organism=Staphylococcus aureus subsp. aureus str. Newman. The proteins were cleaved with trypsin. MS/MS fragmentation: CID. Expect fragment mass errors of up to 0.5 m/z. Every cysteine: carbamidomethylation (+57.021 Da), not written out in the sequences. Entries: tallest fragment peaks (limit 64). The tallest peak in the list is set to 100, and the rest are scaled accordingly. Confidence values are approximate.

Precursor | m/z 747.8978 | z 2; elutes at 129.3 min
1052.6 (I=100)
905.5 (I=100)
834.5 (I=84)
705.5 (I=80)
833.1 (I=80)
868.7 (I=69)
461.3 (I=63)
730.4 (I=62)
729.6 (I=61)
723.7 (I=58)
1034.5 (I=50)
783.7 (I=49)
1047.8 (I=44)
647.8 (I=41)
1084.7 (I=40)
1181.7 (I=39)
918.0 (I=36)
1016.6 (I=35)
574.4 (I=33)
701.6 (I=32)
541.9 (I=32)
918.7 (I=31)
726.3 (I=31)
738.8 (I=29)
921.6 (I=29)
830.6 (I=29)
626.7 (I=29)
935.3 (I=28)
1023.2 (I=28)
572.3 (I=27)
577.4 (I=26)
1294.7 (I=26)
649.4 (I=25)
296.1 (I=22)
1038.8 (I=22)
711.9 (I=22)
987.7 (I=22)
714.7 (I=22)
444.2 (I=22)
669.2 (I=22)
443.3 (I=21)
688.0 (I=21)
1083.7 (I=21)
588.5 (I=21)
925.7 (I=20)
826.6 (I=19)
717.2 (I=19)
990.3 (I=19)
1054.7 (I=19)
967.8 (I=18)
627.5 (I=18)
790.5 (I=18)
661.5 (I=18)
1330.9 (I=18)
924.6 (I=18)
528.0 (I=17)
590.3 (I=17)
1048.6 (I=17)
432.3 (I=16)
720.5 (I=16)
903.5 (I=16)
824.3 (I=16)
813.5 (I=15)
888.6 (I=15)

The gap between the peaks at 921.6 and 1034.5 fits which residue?
The distance between the peaks is 112.9, which fits the residue mass of leucine or isoleucine (L/I), 113.1.

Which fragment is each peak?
{"461.3": "y4", "574.4": "y5 +L", "705.5": "y6 +M", "834.5": "y7 +E", "905.5": "y8 +A", "1052.6": "y9 +F", "1181.7": "y10 +E", "1294.7": "y11 +L", "647.8": "y11 2+", "443.3": "b4", "590.3": "b5 +F", "661.5": "b6 +A", "790.5": "b7 +E", "921.6": "b8 +M", "1034.5": "b9 +L", "572.3": "b5-H2O", "903.5": "b8-H2O", "1016.6": "b9-H2O", "444.2": "y4-NH3 or y8-H2O 2+", "738.8": "precursor-H2O 2+"}

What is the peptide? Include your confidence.
* VTLEFAEMLNSIK, probability 0.99